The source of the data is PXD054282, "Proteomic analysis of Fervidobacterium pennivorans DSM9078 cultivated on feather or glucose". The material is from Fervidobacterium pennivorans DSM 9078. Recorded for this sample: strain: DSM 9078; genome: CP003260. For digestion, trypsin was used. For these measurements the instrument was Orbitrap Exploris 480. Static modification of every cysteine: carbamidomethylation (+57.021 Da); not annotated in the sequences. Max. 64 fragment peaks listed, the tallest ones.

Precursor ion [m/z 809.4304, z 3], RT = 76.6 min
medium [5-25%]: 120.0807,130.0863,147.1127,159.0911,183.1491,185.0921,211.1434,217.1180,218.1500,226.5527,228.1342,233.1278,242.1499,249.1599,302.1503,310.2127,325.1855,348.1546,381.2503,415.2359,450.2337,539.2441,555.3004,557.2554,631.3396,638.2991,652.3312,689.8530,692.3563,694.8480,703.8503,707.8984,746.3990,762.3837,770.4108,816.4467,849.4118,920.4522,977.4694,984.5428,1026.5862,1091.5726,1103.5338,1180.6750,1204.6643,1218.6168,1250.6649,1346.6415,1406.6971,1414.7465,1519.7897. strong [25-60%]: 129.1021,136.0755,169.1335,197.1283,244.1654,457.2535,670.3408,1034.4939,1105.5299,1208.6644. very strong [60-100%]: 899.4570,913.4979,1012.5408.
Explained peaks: y1-H2O 129.1021, y1-NH3 130.0863, y1 147.1127, internal IP-CO 183.1491, b2-H2O 197.1283, internal IP 211.1434, y2 218.1500, internal IAG 242.1499, internal IPV 310.2127, internal PVIA 381.2503, b8++ 450.2337, b10++ 555.3004, y6 631.3396, y7 762.3837, b7 770.4108, y8 849.4118, b8 899.4570, y9 920.4522, y10 977.4694, a9 984.5428, b9 1012.5408, y11 1034.4939, b10-H2O 1091.5726, y12 1105.5299, a11 1180.6750, b11 1208.6644, y13 1218.6168, y15 1414.7465
Call: TLRDNGIEIPVIAGGASMNGELAK
Probability: 99%
Next best: none close
Modified residues: none
Theoretical neutral mass: 2425.2635 Da
Precursor error: +2.4 ppm
Share of listed intensity explained: 49%
Cleavages seen: 14 of 23
Observed mass: 2425.269 Da
Residues whose order the peaks leave open: T1-I7, N19-L22